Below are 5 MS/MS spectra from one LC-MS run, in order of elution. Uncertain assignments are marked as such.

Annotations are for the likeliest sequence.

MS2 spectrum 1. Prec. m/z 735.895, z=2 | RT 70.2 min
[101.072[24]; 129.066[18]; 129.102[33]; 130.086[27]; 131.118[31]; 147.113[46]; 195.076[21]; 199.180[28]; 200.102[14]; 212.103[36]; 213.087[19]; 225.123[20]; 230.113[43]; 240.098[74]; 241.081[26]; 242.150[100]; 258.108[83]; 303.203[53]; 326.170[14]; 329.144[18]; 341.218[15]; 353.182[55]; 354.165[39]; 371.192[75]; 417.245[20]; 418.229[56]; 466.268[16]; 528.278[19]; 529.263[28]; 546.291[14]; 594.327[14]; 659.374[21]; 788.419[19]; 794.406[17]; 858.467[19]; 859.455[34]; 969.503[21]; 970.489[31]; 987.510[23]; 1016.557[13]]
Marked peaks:
- y1 +K, 147.11
- y3 +GV, 303.20
- y4 +N(deam), 418.23
- y5 +Q, 546.29
- y6 +I, 659.37
- y7 +E, 788.42
- y8 +A, 859.46
- y9 +Q, 987.51
- b2 +QE, 258.11
- b3 +L, 371.19
- y1-H2O, 129.10
- y1-NH3, 130.09
- y5-NH3, 529.26
- y9-H2O, 969.50
- y9-NH3, 970.49
- b2-H2O, 240.10
- b2-NH3, 241.08
- b3-H2O, 353.18
- b3-NH3, 354.17
- b4-H2O, 466.27
- b5-H2O, 594.33
- b7-H2O, 794.41
- a1, 101.07
- a2, 230.11
- QA internal, 200.10
- IQ internal, 242.15
- QAE internal, 329.14
Top candidate: QELIQAEIQN(deam)GVK
Certainty: very high
Modified residues: deamidation on N10
Chemical formula: C63H107N17O23

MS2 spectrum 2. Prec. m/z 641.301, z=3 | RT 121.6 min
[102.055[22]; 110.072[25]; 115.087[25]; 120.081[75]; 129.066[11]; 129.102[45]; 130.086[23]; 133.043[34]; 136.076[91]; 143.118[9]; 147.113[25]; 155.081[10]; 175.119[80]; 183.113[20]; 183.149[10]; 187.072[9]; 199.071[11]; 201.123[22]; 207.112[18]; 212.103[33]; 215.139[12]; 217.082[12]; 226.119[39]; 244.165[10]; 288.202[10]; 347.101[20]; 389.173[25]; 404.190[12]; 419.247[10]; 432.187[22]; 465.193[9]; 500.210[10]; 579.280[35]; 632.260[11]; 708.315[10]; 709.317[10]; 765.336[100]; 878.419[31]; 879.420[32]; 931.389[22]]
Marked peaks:
- y1 +R, 175.12
- y2 +I, 288.20
- y3 +M, 419.25
- y5 +EC(cam), 708.32
- y6 +G, 765.34
- y7 +L, 878.42
- b2 +NP, 212.10
- b4 +GY, 432.19
- a4, 404.19
- PG internal, 155.08
- EG internal, 187.07
- SE-H2O internal, 199.07
- SE internal, 217.08
- PQ internal, 226.12
- GEC(cam) internal, 347.10
- E immonium, 102.06
- C(cam) immonium, 133.04
- Y immonium, 136.08
- y5 iso1, 709.32
- y7 iso1, 879.42
Top candidate: NPGYPQSEGLLGEC(cam)MIR picked at isotope +1
Certainty: moderate
Lower-ranked matches: NPGYPQ(deam)SEGLLGEC(cam)MIR - very low
The 1 Da shift has two readings: isotope or deamidation.

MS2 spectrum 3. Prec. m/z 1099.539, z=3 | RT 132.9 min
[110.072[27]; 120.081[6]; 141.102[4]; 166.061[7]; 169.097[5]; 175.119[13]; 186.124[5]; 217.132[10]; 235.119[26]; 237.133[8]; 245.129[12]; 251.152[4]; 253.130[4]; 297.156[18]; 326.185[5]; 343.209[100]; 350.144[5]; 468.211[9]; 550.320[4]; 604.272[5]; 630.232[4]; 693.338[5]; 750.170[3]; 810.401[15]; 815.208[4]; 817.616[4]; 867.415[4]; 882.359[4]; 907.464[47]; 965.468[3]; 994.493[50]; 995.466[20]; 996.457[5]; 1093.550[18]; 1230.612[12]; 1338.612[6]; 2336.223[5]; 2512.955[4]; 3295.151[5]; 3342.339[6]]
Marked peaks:
- y1 +R, 175.12
- y3 +PA, 343.21
- y8, 810.40
- y9 +P, 907.46
- y10 +S, 994.49
- y11 +V, 1093.55
- y12 +H, 1230.61
- b2 +FP, 245.13
- b6, 693.34
- b13, 1338.61
- b3-H2O, 326.19
- b12-H2O 2+, 604.27
- a2, 217.13
- PA-CO internal, 141.10
- PA internal, 169.10
- PH internal, 235.12
- HV internal, 237.13
- LH internal, 251.15
- PAQ internal, 297.16
- PHN(deam) internal, 350.14
- PPSAD internal, 468.21
- H immonium, 110.07
- F immonium, 120.08
Top candidate: FPVPHN(deam)GSSEATLPAQMSTLHVSPPPSADPAR
Certainty: high
Modified residues: deamidation on N6
Chemical formula: C144H222N40O47S

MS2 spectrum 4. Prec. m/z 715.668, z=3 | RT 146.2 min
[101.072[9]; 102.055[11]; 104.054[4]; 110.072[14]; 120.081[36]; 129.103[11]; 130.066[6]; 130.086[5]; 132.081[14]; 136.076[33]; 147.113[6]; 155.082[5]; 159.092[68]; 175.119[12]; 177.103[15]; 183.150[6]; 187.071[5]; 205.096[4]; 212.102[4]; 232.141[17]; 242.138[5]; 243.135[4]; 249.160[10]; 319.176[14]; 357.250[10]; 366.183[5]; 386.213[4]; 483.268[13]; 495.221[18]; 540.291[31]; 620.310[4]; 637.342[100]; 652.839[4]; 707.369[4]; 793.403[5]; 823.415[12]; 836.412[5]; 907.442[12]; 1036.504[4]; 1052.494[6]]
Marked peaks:
- y1 +R, 175.12
- y4 +GGP, 386.21
- y5 +P, 483.27
- y5 2+, 242.14
- y6 +G, 540.29
- y7 +P, 637.34
- y7 2+, 319.18
- y8 +W, 823.42
- y11 +GGD, 1052.49
- y7-NH3, 620.31
- a2, 249.16
- PG internal, 155.08
- GE internal, 187.07
- GPG internal, 212.10
- LE internal, 243.14
- Q immonium, 101.07
- E immonium, 102.06
- M immonium, 104.05
- Y immonium, 136.08
- W immonium, 159.09
Top candidate: YLQGMLEAGEGGDWPGPGGPR picked at isotope +1
Certainty: high
Modified residues: none
Chemical formula: C94H138N26O30S

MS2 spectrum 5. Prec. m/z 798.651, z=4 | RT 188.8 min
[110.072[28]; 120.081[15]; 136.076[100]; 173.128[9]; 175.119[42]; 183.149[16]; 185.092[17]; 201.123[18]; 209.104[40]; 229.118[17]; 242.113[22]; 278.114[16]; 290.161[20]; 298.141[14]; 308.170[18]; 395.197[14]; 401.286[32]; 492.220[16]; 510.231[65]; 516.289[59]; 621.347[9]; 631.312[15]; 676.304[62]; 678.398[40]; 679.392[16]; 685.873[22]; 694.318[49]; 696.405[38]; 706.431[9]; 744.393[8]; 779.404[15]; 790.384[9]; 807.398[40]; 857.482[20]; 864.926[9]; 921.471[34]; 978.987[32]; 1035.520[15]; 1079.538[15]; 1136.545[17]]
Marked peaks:
- y1 +R, 175.12
- y4 +NIN, 516.29
- y5 +N(deam), 631.31
- y6 +I, 744.39
- y7 +L, 857.48
- y10 2+ +REV, 621.35
- y11 2+ +E, 685.87
- y14 2+ +NED, 864.93
- y15 2+ +L, 921.47
- y16 2+ +D, 978.99
- y19 2+ +DSL, 1136.55
- b2 +HA, 209.10
- b3 +V, 308.17
- b4 +S, 395.20
- b5 +D, 510.23
- b7 +PS, 694.32
- b8 +I, 807.40
- b10 +LD, 1035.52
- b3-H2O, 290.16
- b5-H2O, 492.22
- b7-H2O, 676.30
- a8, 779.40
- SI-CO internal, 173.13
- PS internal, 185.09
- SI internal, 201.12
- LD internal, 229.12
- H immonium, 110.07
Top candidate: HAVSDPSILDSLDLNEDEREVLIN(deam)NINR
Certainty: high
Lower-ranked matches: HAVSDPSILDSLDLNEDEREVLINNIN(deam)R - very low
These differ only in where the modification sits.
Modified residues: deamidation on N24
Chemical formula: C134H219N39O51

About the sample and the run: The sample was sourced from Homo sapiens. Experimental condition: strain: primary human umbilical vein endothelial cells (HUVEC); material: cells; extract: nuclear protein fraction; treatment: untreated control; method: Q Exactive, data-dependent label-free. The proteins had been digested by trypsin. Fragmentation used: HCD.